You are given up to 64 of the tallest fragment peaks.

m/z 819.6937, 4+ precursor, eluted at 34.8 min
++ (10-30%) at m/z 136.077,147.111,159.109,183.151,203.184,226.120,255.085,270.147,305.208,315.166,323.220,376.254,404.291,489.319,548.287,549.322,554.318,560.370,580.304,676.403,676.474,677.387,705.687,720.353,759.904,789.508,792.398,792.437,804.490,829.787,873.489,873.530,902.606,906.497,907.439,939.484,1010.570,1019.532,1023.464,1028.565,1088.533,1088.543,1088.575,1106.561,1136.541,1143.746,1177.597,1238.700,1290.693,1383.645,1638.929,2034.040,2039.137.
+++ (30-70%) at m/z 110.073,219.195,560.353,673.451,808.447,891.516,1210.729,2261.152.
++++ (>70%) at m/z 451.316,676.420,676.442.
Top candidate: (+304.21)-AIAIMSHPIPNTGDSHSVQIILPQK(+304.21) (secure)
Modifications: an iTRAQ 8-plex tag on the N-terminus and an iTRAQ 8-plex tag on K25 | Matched intensity: 44% | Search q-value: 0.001 | Neutral mass: 3274.746 Da | Residues whose order the peaks leave open: I2-A3, H7-I9, P10-S17, P23-Q24
Matched peaks: 451.316 is y1 | 676.420 is y3 | 789.508 is y4 | 902.606 is y5 | 1143.746 is y7 | 376.254 is b1 | 560.370 is b3 | 673.451 is b4 | 804.490 is b5 | 891.516 is b6 | 1238.700 is b9 | 2034.040 is b17 | 2261.152 is b19 | 829.787 is b21^3+ | 873.530 is b6-H2O | 1010.570 is b7-H2O | 554.318 is b8-H2O^2+ | 1210.729 is a9 | 315.166 is internal-SVQ | 580.304 is internal-PIPNTG | 110.073 is immonium H
Further peaks fit a co-eluting peptide: (+304.21)-NEDGVSLSALNLMNQDK(+304.21), 3+, precursor 819.41. Ions: 808.447 is y4 | 939.484 is y5 | 1019.532 is b7 | 1106.561 is b8 | 1177.597 is b9

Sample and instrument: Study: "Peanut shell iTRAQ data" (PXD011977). The biological source of the sample is Arachis hypogaea. For digestion, trypsin was used. Source instrument: TripleTOF 5600.